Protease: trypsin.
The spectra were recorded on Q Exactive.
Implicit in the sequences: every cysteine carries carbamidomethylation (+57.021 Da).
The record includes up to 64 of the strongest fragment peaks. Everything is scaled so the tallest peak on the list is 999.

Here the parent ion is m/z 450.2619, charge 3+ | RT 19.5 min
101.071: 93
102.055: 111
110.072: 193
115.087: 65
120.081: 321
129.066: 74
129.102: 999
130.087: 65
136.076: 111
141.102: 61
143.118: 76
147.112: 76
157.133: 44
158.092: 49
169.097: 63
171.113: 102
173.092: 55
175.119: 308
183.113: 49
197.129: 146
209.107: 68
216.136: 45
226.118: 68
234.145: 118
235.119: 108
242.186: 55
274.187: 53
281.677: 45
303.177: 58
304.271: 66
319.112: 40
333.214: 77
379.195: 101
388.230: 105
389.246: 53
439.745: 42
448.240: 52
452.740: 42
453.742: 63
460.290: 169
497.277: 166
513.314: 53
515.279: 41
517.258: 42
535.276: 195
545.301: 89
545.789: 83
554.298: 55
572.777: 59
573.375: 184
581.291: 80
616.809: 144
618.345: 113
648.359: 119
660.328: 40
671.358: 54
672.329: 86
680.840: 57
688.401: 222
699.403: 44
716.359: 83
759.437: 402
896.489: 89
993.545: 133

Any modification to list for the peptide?
No reportable modification.

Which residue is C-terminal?
Arginine [R].

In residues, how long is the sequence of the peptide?
Peptide length = 12 residues.

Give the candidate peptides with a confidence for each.
LKNPHADIATIR - 0.99

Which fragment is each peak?
H immonium: 110.072
y1-17: 158.092
y1: 175.119
b2: 242.186
y3: 389.246
y8-18^2: 439.745
y4: 460.290
y9^2: 497.277
y10-18^2: 545.301
y10-17^2: 545.789
y10^2: 554.298
y5: 573.375
y11^2: 618.345
y6: 688.401
y7: 759.437
y8: 896.489
y9: 993.545